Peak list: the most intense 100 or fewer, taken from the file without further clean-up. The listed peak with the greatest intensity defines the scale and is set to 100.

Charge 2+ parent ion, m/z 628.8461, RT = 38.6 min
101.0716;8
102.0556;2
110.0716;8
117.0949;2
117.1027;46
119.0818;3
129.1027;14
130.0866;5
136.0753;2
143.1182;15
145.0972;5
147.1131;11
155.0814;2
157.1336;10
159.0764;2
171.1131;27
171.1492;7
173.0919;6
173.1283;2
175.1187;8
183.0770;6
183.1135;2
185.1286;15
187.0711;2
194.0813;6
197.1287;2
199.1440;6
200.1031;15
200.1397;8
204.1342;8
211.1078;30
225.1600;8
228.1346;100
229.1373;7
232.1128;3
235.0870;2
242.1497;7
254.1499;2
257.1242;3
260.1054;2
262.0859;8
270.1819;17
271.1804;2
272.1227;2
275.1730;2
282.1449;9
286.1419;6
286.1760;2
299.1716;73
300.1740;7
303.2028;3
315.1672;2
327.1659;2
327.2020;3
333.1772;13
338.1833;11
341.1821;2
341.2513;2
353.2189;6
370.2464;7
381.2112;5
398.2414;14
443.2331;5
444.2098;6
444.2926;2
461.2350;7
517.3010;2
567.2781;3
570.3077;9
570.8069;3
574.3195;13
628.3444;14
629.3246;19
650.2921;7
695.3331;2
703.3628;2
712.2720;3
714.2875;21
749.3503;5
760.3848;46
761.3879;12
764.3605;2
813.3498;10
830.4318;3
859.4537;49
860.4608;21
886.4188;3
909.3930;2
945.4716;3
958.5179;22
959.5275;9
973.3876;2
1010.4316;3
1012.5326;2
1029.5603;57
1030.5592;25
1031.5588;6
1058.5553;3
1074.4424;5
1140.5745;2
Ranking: {"VQAVVGELQGEK": "near certain, 99%"}
Modifications: none | Elemental formula: C54H93N15O19 | Monoisotopic mass: 1255.6772 Da | Bond coverage: 9 of 11 | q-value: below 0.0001 | From protein: Transcription termination/antitermination protein NusA (nusA, A1B585) | Measured neutral mass: 1255.678 Da | Order taken from the database: V1-Q2, G10-E11
Ion assignments: y1 at 147.1131, y3 at 333.1772, y4 at 461.2350, y5 at 574.3195, y6 at 703.3628, y7 at 760.3848, y8 at 859.4537, y9 at 958.5179, y10 at 1029.5603, b2 at 228.1346, b3 at 299.1716, b4 at 398.2414, y1-H2O at 129.1027, y1-NH3 at 130.0866, y3-H2O at 315.1672, y4-NH3 at 444.2098, y10-NH3 at 1012.5326, y11-H2O 2+ at 570.3077, b2-NH3 at 211.1078, b3-NH3 at 282.1449, b4-NH3 at 381.2112, a2 at 200.1397, a3 at 271.1804, a4 at 370.2464, int(AV-CO) at 143.1182, int(GE-CO) at 159.0764, int(AV) at 171.1131, int(VV-CO) at 171.1492, int(GE) at 187.0711, int(VV) at 199.1440, int(QA) at 200.1031, int(LQ) at 242.1497, int(AVV) at 270.1819, int(VGE) at 286.1419, int(AVVG) at 327.2020, imm. Q at 101.0716, imm. E at 102.0556, b2 iso1 at 229.1373, b3 iso1 at 300.1740, y11-H2O 2+ iso1 at 570.8069, y7 iso1 at 761.3879, y8 iso1 at 860.4608, y9 iso1 at 959.5275, y10 iso1 at 1030.5592, y10 iso2 at 1031.5588
Apparently also in the isolation window: IATC[Carbamidomethyl]VGGM[Oxidation]DYR (2+, m/z 629.78): y1 at 175.1187, b2 at 185.1286, b3 at 286.1760, y2 at 338.1833, y6 at 714.2875, y8 at 973.3876, y9 at 1074.4424

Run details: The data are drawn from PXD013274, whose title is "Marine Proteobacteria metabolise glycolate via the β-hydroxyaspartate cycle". The sample analysed here came from Paracoccus denitrificans PD1222. The sample: strain: PD1222; material: cells; time: mid-exponential phase; extract: SDS lysate, tryptic peptides (SP3). Cleaved with trypsin. Tandem mass spectra were obtained on Q Exactive.